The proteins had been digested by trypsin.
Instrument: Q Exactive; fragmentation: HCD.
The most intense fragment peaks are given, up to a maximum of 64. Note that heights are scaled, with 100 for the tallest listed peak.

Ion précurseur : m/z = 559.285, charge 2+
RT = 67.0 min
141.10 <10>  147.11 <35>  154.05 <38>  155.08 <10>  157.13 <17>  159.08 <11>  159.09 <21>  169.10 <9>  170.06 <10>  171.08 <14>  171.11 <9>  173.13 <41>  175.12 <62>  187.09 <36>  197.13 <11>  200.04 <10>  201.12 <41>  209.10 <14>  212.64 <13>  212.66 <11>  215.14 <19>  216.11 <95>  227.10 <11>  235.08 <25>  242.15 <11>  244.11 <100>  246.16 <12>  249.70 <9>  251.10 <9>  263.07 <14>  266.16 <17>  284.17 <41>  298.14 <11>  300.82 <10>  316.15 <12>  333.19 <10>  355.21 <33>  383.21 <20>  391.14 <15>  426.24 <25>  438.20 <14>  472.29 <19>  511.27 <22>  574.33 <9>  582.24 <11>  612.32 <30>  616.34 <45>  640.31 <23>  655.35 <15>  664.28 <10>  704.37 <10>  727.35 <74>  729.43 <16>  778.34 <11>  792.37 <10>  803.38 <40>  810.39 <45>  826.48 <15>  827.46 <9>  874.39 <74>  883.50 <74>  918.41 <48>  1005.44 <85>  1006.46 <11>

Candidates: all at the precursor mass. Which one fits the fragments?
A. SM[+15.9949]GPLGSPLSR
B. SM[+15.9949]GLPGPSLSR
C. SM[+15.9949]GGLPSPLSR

A, i.e. SM[+15.9949]GPLGSPLSR.

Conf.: very strong
Fragment annotation:
175.12: y1
472.29: y4
616.34: y6
729.43: y7
826.48: y8
883.50: y9
235.08: b2
171.08: b2-CH4SO